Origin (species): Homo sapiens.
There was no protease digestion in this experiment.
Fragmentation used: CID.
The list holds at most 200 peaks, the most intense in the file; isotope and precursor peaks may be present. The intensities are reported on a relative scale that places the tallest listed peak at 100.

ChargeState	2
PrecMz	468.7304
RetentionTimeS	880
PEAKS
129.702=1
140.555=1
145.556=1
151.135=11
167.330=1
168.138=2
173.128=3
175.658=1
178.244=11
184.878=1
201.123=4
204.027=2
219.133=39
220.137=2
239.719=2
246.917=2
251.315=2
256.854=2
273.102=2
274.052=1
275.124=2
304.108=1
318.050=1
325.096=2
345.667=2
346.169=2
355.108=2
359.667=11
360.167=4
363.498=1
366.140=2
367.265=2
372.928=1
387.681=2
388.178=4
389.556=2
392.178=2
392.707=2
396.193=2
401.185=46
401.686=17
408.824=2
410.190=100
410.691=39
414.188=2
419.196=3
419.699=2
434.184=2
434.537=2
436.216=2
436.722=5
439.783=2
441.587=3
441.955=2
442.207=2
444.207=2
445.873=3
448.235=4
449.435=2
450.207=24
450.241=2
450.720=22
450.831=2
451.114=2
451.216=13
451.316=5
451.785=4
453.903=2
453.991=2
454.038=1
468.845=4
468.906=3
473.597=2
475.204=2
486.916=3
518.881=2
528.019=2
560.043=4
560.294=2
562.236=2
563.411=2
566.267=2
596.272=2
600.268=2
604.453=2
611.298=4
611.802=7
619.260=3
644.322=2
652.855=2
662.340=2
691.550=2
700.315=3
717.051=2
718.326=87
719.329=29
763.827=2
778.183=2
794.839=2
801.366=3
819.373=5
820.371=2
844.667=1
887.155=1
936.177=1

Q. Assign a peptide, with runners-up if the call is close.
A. HHEASGVTV (high)

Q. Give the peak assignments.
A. 219.133: y2; 662.340: y7; 275.124: b2; 475.204: b4; 562.236: b5; 619.260: b6; 718.326: b7; 359.667: b7²⁺; 819.373: b8; 410.190: b8²⁺; 201.123: y2-H2O; 644.322: y7-H2O; 700.315: b7-H2O; 801.366: b8-H2O; 401.185: b8-H2O²⁺; 220.137: y2 iso1; 360.167: b7²⁺ iso1; 401.686: b8-H2O²⁺ iso1; 410.691: b8²⁺ iso1; 719.329: b7 iso1; 820.371: b8 iso1

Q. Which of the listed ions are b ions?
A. b2, b4, b5, b6, b7 and b8.

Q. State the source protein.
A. WD repeat- and FYVE domain-containing protein 4 (WDFY4, Q6ZS81), residues 372 to 380.